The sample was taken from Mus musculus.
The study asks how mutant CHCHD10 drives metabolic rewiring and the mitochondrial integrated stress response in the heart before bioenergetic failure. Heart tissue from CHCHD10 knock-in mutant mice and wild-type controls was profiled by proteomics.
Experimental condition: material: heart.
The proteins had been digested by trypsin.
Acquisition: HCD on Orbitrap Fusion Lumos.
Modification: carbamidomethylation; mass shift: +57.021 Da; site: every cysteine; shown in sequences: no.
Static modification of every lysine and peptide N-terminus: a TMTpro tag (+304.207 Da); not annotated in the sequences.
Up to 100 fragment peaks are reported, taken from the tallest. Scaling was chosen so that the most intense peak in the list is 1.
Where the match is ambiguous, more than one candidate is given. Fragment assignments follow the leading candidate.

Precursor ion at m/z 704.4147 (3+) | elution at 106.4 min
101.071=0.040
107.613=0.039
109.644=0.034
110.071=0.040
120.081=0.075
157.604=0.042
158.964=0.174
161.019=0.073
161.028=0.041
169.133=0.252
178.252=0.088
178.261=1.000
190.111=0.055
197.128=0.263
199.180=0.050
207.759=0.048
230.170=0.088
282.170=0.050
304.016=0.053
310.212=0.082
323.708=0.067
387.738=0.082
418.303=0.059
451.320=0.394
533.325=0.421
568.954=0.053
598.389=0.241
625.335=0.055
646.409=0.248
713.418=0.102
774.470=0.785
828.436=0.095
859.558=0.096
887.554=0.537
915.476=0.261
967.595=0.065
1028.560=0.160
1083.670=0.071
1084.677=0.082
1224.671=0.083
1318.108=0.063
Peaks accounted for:
* 774.470 = b4
* 887.554 = b5
* 533.325 = b2
* 451.320 = y1
* 197.128 = internal PV
* 915.476 = y5
* 169.133 = internal PV-CO
* 646.409 = b3
* 598.389 = y2
* 1028.560 = y6
* 713.418 = y3
* 859.558 = a5
* 828.436 = y4
* 1224.671 = y8
* 1084.677 = b7 13C
* 310.212 = internal LPV
* 120.081 = imm. F
* 1083.670 = b7
* 418.303 = b1
* 101.071 = imm. Q
Call: LDIQLPVISDDFK
Assignment confidence: 99%
Modifications: only the fixed ones | Elemental formula: C85[13C]14H161N17[15N]4O28 | Calculated mass: 2110.2171 Da | Mass error: +2.4 ppm | Backbone bonds with an ion: 11 of 12 | Order not fixed by the main ion series: P6-V7